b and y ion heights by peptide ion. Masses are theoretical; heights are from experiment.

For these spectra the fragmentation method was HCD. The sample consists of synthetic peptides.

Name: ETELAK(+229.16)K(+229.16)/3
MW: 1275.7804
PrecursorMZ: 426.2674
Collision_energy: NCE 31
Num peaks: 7
231.098 50 b_2
367.270 460 y_2^2
376.276 410 y_1
402.789 999 y_3^2
459.331 559 y_4^2
523.852 480 y_5^2
574.376 60 y_6^2

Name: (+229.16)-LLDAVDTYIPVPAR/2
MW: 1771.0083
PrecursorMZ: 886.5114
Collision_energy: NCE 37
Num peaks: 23
175.119 330 y_1
246.156 20 y_2
343.209 320 y_3
343.254 699 b_1
442.277 30 y_4
456.338 290 b_2
539.330 490 y_5
571.365 999 b_3
642.402 320 b_4
652.414 110 y_6
741.471 230 b_5
815.477 90 y_7
856.498 549 b_6
916.525 969 y_8
957.545 280 b_7
1031.552 210 y_9
1120.609 310 b_8
1130.620 150 y_10
1201.658 719 y_11
1233.693 270 b_9
1316.684 290 y_12
1330.746 20 b_10
1429.769 420 y_13

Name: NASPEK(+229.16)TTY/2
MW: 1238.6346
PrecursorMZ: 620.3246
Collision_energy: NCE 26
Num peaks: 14
186.087 390 b_2
273.119 160 b_3
283.129 50 y_2
384.177 30 y_3
428.740 50 b_6^2
484.269 589 y_6^2
527.785 250 y_7^2
529.788 40 b_8^2
741.434 70 y_4
856.473 60 b_6
870.477 50 y_5
957.520 40 b_7
967.530 999 y_6
1054.562 250 y_7

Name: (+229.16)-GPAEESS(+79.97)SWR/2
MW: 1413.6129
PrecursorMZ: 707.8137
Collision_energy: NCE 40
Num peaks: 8
175.119 999 y_1
287.192 420 b_1
361.198 140 y_2
448.230 130 y_3
455.282 250 b_3
584.324 539 b_4
713.367 440 b_5
800.399 50 b_6

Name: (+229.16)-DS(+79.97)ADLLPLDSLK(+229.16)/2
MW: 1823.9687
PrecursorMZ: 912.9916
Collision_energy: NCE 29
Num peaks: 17
345.197 240 b_1
376.276 280 y_1
489.360 40 y_2
512.195 130 b_2
576.392 529 y_3
583.233 40 b_3
691.419 70 y_4
698.260 280 b_4
811.344 220 b_5
901.556 999 y_6
924.428 549 b_6
1014.640 200 y_7
1127.724 240 y_8
1242.751 80 y_9
1249.591 120 b_9
1313.788 130 y_10
1480.786 50 y_11

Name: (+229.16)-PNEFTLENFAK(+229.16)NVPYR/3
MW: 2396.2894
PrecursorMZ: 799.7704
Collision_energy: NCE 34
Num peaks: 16
175.119 999 y_1
435.235 999 y_3
570.308 599 b_3
612.359 200 y_8^2
648.346 200 y_5
669.380 599 y_9^2
717.377 400 b_4
818.425 599 b_5
875.482 400 b_11^2
914.501 400 y_13^2
931.509 200 b_6
932.504 799 b_12^2
982.038 799 b_13^2
1060.551 200 b_7
1076.641 200 y_7
1112.096 400 b_15^2

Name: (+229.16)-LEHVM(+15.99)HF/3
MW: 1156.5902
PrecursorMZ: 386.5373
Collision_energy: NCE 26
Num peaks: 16
166.086 569 y_1
275.128 30 y_4^2
303.145 250 y_2
305.182 509 b_3^2
343.254 180 b_1
343.658 40 y_5^2
354.716 200 b_4^2
428.233 400 b_5^2
450.181 130 y_3
472.297 999 b_2
496.763 170 b_6^2
549.249 150 y_4
609.356 539 b_3
686.308 30 y_5
708.424 330 b_4
855.460 260 b_5

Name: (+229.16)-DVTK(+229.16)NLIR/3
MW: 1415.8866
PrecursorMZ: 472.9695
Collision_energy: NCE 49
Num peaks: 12
175.119 999 y_1
288.203 90 y_2
345.197 809 b_1
401.287 70 y_3
444.266 290 b_2
451.789 330 b_4^2
487.321 50 y_6^2
508.811 330 b_5^2
515.330 70 y_4
536.856 20 y_7^2
545.313 180 b_3
621.895 10 b_7^2

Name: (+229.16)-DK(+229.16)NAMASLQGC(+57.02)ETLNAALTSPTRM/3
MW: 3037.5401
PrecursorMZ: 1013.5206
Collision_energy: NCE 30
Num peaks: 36
345.197 659 b_1
408.753 60 b_3^2
444.271 190 b_4^2
504.260 300 y_4
509.791 400 b_5^2
545.310 539 b_6^2
588.826 999 b_7^2
591.292 310 y_5
645.368 509 b_8^2
692.340 360 y_6
709.397 919 b_9^2
737.908 250 b_10^2
805.424 350 y_7
816.498 40 b_3
817.923 180 b_11^2
876.461 410 y_8
882.445 370 b_12^2
887.535 80 b_4
932.969 300 b_13^2
947.498 330 y_9
989.511 120 b_14^2
1018.576 120 b_5
1046.532 230 b_15^2
1061.541 420 y_10
1082.051 190 b_16^2
1089.613 140 b_6
1117.569 170 b_17^2
1174.625 310 y_11
1176.645 190 b_7
1275.673 190 y_12
1289.729 90 b_8
1404.715 100 y_13
1417.787 80 b_9
1564.746 50 y_14
1621.767 260 y_15
1749.826 90 y_16